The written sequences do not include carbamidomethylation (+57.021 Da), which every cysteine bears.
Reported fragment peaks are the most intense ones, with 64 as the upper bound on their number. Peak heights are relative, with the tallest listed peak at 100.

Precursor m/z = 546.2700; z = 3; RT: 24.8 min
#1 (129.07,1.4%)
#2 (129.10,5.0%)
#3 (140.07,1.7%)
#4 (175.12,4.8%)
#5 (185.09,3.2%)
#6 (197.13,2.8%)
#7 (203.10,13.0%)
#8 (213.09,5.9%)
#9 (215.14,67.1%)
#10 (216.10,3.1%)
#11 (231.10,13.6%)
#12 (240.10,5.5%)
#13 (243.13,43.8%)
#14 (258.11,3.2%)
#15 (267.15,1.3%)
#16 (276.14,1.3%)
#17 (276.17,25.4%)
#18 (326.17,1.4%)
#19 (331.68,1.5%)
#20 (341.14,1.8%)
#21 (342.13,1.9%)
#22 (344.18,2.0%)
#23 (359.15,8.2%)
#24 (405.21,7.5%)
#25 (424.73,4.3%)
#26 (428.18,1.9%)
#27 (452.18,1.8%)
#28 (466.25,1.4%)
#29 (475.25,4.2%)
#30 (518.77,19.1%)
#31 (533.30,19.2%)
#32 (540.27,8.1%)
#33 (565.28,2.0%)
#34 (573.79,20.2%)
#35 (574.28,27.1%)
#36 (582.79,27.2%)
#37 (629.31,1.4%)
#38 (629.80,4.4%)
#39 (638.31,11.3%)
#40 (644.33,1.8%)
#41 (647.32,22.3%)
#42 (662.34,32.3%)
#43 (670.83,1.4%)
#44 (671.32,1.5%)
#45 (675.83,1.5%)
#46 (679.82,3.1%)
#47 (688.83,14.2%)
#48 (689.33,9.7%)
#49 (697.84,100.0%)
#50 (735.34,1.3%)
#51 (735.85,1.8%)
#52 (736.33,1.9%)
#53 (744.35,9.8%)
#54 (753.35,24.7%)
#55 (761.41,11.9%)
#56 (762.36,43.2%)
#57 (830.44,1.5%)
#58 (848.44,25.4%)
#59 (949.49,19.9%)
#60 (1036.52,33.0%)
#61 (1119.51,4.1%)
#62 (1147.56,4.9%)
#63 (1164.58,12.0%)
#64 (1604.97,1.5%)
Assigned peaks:
405.21,y3 +EKE
203.10,y3^2+
533.30,y4 +K
267.15,y4^2+
662.34,y5 +E
331.68,y5^2+
761.41,y6 +V
848.44,y7 +S
424.73,y7^2+
949.49,y8 +T
475.25,y8^2+
1036.52,y9 +S
518.77,y9^2+
1164.58,y10 +Q
582.79,y10^2+
647.32,y11^2+ +E
697.84,y12^2+ +T
762.36,y13^2+ +E
243.13,b2 +IE
344.18,b3 +T
644.33,y5-18
830.44,y7-18
466.25,y8-18^2+
1147.56,y10-17
573.79,y10-18^2+
574.28,y10-17^2+
638.31,y11-18^2+
688.83,y12-18^2+
689.33,y12-17^2+
753.35,y13-18^2+
326.17,b3-18
215.14,a2
540.27,parent-18^3+
216.10,int(QS)
ID: IETEQSTSVEKEKE
Match confidence: very high, 99%
Theoretical neutral mass: 1635.7839 Da
Mass error: +2.6 ppm
Intensity explained: 84%
Bond coverage: 11 of 13
From protein: Signal-transducing adaptor protein 1 (STAP1, Q9ULZ2)
Residues: 150-163
Precursor neutral mass: 1635.788 Da
Stretches of unproven order: E12-E14

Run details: Material from Homo sapiens was analysed. Precursor fragmentation: HCD.